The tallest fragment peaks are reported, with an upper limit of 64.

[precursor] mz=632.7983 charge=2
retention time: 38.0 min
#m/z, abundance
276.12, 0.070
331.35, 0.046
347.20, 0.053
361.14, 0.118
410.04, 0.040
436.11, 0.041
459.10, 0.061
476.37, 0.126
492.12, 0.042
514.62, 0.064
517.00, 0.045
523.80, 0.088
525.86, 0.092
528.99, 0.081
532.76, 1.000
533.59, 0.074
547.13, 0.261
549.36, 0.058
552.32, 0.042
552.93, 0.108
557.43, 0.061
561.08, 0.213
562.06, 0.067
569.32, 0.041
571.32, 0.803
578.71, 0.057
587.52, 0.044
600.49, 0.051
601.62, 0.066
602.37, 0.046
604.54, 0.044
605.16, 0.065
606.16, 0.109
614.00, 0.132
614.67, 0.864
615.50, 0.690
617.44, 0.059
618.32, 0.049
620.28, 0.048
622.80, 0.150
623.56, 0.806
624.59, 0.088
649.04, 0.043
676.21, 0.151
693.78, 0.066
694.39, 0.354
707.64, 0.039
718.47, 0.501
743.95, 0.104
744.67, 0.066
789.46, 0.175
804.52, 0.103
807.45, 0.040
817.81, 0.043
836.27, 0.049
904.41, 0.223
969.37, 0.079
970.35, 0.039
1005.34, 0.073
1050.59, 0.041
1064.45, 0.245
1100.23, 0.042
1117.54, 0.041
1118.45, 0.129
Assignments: y3 +ALK (331.35), y5 +PE(me) (571.32), y6 +F (718.47), y7 +A (789.46), y8 +D (904.41), y9 +C(cam) (1064.45), y9²⁺ (532.76), b3 +AEC(cam) (361.14), b5 +DA (547.13), b6 +F (694.39), b9 +PE(me)A (1005.34), b10 +L (1118.45), y9-H2O²⁺ (523.80), b6-H2O (676.21), precursor-H2O²⁺ (623.56)
Possible identities:
1. AEC(cam)DAFPE(me)ALK | high
PTMs: carbamidomethylation on C3 and methylation on E8
Precursor error: +1.2 ppm
Observed mass: 1263.582 Da
Stretches of unproven order: A1-E2, P7-E8

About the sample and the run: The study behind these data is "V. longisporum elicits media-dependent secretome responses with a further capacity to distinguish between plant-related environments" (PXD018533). The sample originates from Verticillium longisporum. Recorded for this sample: strain: Vl43; material: culture supernatant (exoproteome); medium: simulated xylem medium; time: 4 days in test medium after 4 days pre-culture. Proteins were cut into peptides with trypsin. The instrument in this experiment was LTQ Orbitrap Velos; ions were fragmented by CID. Fragment m/z values are accurate only to about 0.5.